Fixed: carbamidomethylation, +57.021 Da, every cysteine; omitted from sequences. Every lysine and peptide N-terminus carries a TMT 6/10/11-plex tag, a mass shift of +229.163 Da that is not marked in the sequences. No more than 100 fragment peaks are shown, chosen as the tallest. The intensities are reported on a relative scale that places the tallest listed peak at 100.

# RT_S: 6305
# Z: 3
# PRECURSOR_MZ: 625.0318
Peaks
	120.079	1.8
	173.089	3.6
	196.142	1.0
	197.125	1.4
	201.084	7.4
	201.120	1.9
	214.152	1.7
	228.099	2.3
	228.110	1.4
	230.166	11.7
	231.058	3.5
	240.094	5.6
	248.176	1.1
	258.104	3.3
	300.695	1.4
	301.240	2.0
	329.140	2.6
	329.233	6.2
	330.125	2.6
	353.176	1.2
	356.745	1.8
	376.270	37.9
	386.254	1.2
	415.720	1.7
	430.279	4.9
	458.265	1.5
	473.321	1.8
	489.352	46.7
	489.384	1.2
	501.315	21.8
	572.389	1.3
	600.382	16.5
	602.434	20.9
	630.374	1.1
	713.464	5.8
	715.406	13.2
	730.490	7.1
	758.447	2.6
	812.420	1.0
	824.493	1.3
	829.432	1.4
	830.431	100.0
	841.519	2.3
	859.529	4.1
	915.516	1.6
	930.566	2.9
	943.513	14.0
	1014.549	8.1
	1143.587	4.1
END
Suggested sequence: VTAVN[Deamidated]DIAEQLLK
Assignment confidence: very high
Also possible: none close
Modified residues: deamidation on N5
Molecular formula: C78[13C]8H147N17[15N]2O26
Calculated mass: 1872.0974 Da
Precursor error: -12.7 ppm
Matched intensity: 93%
Backbone bonds with an ion: 12 of 12
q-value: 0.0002
Measured neutral mass: 1872.074 Da
Residues the ladder does not order: none
Explained peaks: 173.089 [internal TA]; 201.084 [internal AE]; 230.166 [cleaved tag]; 231.058 [internal N[Deamidated]D]; 240.094 [internal EQ-H2O]; 258.104 [internal EQ]; 301.240 [a1]; 329.140 [internal AEQ]; 329.233 [b1]; 330.125 [internal VN[Deamidated]D]; 376.270 [y1]; 430.279 [b2]; 473.321 [a3]; 489.352 [y2]; 501.315 [b3]; 572.389 [a4]; 600.382 [b4]; 602.434 [y3]; 713.464 [y4-NH3]; 715.406 [b5]; 730.490 [y4]; 812.420 [b6-H2O]; 830.431 [b6]; 841.519 [y5-H2O]; 859.529 [y5]; 915.516 [a7]; 930.566 [y6]; 943.513 [b7]; 1014.549 [b8]; 1143.587 [b9]

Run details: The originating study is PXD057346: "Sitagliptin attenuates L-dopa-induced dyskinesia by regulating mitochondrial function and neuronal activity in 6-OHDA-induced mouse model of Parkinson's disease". The analysed material came from Mus musculus. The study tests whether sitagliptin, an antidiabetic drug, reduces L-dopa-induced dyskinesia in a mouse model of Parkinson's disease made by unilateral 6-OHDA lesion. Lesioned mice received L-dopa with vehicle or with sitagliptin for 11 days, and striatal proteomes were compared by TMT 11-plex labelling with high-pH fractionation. Sample conditions: run type: fraction series; material: striatum; mixed conditions: vehicle + L-dopa and sitagliptin + L-dopa; fraction: fraction 03. Enzyme used for proteolysis: trypsin. Instrument used: Orbitrap Exploris 240. Fragmentation used: HCD.